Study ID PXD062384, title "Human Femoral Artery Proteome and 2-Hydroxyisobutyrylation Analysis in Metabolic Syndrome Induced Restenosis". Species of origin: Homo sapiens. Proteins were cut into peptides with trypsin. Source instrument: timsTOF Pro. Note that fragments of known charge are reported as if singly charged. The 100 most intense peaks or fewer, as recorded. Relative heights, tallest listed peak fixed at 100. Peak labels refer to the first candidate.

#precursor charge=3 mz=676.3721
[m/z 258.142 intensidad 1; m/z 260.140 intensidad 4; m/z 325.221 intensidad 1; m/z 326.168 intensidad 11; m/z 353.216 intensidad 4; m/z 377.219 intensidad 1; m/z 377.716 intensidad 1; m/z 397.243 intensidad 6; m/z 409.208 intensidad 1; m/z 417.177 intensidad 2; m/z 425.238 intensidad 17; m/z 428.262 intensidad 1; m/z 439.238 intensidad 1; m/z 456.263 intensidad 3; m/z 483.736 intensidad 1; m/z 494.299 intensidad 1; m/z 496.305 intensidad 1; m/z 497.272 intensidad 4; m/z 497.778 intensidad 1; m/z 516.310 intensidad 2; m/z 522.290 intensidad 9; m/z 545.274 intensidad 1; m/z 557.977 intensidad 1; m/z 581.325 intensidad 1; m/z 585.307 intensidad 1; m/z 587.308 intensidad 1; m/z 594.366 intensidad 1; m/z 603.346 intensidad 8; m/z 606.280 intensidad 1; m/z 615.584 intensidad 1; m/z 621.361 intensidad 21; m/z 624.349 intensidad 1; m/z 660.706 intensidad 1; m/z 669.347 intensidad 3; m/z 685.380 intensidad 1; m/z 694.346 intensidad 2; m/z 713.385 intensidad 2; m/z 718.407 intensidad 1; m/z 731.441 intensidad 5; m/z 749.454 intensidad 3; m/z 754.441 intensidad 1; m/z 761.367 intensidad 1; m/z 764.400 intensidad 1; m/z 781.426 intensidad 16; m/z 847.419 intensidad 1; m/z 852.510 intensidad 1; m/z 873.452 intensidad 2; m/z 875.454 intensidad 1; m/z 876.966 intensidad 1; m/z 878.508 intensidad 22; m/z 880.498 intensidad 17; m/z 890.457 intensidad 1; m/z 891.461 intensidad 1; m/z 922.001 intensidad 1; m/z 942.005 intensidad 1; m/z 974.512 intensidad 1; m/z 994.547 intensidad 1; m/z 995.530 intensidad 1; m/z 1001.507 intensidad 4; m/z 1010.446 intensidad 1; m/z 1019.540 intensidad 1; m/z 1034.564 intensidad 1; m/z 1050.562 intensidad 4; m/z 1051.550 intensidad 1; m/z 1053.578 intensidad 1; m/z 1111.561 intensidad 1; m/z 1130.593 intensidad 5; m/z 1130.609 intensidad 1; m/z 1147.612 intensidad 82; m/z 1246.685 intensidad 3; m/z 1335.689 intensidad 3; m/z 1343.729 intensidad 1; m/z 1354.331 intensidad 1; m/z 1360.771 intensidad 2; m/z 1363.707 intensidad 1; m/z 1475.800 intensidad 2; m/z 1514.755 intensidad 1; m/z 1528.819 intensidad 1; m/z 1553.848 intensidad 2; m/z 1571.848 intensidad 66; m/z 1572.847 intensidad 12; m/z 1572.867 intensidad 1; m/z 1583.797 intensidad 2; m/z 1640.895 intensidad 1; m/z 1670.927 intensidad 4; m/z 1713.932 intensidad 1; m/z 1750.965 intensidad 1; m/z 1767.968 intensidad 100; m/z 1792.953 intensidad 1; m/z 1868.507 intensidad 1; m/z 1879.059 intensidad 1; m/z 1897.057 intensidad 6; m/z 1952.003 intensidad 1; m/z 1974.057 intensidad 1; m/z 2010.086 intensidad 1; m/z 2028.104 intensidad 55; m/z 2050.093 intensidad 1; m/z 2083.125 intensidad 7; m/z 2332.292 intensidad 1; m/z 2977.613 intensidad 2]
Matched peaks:
516.310: y4
603.346: y5 +S
731.441: y6 +K
878.508: y7 +F
497.272: y8^2 +N[Deamidated]
1050.562: y9 +G
1147.612: y10 +P
1246.685: y11 +V
1571.848: y14 +PDL
1670.927: y15 +V
1767.968: y16 +P
260.140: b2 +MK
456.263: b4 +PV
781.426: b7 +PDL
880.498: b8 +V
1034.564: b10 +PG
876.966: b16^2
258.142: y2-NH3
1130.593: y10-NH3
1553.848: y14-H2O
439.238: b4-NH3
326.168: b6-NH3^2
764.400: b7-NH3
325.221: int. KPV
409.208: int. PVPD
417.177: int. PGN[Deamidated]F
425.238: int. VPDL
522.290: int. PVPDL
545.274: int. PGN[Deamidated]FK
621.361: int. PVPDLV
497.778: y8^2 13C
1572.847: y14 13C
Interpretation: MKPVPDLVPGN[Deamidated]FKSQLQK (0.99)
Calculated mass: 2026.0921 Da
From protein: Fibrinogen alpha chain (FGA, P02671)
Residues: 226-243
Precursor neutral mass: 2026.094 Da
Order taken from the database: M1-K2, P5-L7, Q15-L16, Q17-K18